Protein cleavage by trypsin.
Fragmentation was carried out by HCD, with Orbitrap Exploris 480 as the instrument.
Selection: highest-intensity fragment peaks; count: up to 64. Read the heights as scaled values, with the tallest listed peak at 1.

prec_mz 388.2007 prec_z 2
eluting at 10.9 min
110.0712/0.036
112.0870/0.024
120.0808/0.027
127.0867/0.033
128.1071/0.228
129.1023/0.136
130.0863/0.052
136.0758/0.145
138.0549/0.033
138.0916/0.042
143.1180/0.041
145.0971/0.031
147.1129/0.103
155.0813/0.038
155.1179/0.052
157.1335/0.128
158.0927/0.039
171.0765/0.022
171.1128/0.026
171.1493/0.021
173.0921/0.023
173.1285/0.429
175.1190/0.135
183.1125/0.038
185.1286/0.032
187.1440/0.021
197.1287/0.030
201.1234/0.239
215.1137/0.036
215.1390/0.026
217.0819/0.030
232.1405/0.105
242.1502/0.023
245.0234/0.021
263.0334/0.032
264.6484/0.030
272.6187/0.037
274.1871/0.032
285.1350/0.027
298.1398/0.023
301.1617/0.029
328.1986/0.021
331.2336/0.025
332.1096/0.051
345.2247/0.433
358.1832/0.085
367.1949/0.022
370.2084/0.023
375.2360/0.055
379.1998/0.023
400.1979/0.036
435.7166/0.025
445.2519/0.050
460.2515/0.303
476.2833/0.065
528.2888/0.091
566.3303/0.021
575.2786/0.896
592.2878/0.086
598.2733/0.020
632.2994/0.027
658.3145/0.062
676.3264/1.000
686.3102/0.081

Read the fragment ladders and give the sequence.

Precursor neutral mass is 774.387 Da (m/z 388.2007, charge state 2+).

y ladder (C-terminus first), start = water + proton (19.018):
y1 175.1190: +156.1012 = R
y2 232.1405: +57.0215 = G
y3 345.2247: +113.0842 = L/I
y4 460.2515: +115.0268 = D
y5 575.2786: +115.0271 = D
y6 676.3264: +101.0478 = T
How far from the last y ion to MH+? 99.07 = V

The peptide that matches is VTDDIGR, with a calculated mass of 774.387 Da. Note that the steps do not separate L from I.

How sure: 99%
Peak identities: 175.1190 y1, 232.1405 y2, 345.2247 y3, 460.2515 y4, 575.2786 y5, 676.3264 y6, 201.1234 b2, 158.0927 y1-NH3, 215.1137 y2-NH3, 328.1986 y3-NH3, 658.3145 y6-H2O, 183.1125 b2-H2O, 298.1398 b3-H2O, 173.1285 a2, 379.1998 precursor-H2O++, 143.1180 internal-IG-CO, 171.1128 internal-IG, 217.0819 internal-TD, 332.1096 internal-TDD, 112.0870 immonium R-NH3